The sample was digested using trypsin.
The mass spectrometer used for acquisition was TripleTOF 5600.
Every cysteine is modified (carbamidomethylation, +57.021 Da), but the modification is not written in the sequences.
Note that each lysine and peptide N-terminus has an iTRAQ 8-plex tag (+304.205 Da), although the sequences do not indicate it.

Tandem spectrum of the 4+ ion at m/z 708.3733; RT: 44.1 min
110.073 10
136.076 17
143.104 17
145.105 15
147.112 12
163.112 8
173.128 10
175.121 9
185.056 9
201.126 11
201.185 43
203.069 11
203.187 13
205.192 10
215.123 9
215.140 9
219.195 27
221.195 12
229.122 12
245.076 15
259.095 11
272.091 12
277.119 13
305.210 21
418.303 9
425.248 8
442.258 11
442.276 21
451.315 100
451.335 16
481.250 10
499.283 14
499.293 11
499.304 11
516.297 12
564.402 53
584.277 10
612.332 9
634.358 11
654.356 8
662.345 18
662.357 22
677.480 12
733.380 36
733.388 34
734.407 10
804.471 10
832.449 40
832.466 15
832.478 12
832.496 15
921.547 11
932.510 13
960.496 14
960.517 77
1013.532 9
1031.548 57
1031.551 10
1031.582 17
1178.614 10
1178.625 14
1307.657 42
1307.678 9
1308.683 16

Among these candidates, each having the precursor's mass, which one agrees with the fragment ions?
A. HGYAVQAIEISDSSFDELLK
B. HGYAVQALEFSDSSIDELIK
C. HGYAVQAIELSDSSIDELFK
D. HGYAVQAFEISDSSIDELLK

Select D (HGYAVQAFEISDSSIDELLK).

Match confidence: confident, 99%
Peaks accounted for: 110.073 -> imm. H, 136.076 -> imm. Y, 305.210 -> whole tag, 442.276 -> b1, 451.315 -> y1, 499.293 -> b2, 564.402 -> y2, 634.358 -> a3, 662.357 -> b3, 677.480 -> y3, 733.388 -> b4, 804.471 -> a5, 832.466 -> b5, 921.547 -> y5, 960.517 -> b6, 1013.532 -> b7-H2O, 1031.551 -> b7, 1178.625 -> b8, 1307.678 -> b9